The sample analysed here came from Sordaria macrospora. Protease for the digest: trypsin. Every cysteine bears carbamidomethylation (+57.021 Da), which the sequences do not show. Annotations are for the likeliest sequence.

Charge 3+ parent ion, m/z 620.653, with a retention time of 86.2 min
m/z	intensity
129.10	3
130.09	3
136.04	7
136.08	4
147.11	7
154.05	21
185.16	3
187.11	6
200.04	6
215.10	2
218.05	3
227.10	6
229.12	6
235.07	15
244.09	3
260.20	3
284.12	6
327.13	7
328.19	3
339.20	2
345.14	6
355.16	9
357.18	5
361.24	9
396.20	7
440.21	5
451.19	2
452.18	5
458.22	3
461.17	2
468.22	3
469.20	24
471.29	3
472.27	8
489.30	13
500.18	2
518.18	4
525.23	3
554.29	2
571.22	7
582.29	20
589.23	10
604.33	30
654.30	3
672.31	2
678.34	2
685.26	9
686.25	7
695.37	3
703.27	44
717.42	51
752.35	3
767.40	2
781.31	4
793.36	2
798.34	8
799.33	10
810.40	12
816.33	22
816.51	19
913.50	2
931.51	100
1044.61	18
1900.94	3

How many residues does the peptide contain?
Number of residues: 17.

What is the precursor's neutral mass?
That works out to 1858.937 Da: (m/z − 1.00728) × 3.

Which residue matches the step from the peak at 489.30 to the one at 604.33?
A residue mass of 115.03, that of aspartate (D), matches the observed gap of 115.03.

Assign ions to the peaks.
y1+ = 147.11, y2+ = 260.20, y3+ = 361.24, y4+ = 489.30, y5+ = 604.33, y6+ = 717.42, y8+ = 931.51, b2+ = 235.07, b4+ = 461.17, b5+ = 518.18, b6+ = 589.23, b7+ = 703.27, y1-H2O+ = 129.10, y1-NH3+ = 130.09, y4-H2O+ = 471.29, y4-NH3+ = 472.27, y8-H2O+ = 913.50, b5-H2O+ = 500.18, b6-CH4SO+ = 525.23, b6-H2O+ = 571.22, b7-H2O+ = 685.26, b7-NH3+ = 686.25, b8-CH4SO+ = 752.35, b8-H2O+ = 798.34, b8-NH3+ = 799.33, DV-CO internal = 187.11, DV internal = 215.10, PE internal = 227.10, LD internal = 229.12, DQ internal = 244.09, PEG internal = 284.12, DQT-H2O internal = 327.13, LDV internal = 328.19, DQT internal = 345.14, PEGA internal = 355.16, IDQ internal = 357.18, IDQT internal = 458.22, PEGAN internal = 469.20, PEGANL internal = 582.29

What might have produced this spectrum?
SM(ox)PEGANLLDVIDQTIK, probability 99%

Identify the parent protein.
UBX domain-containing protein (SMACR_01455, A0A8S8ZTB5), residues 537 to 553.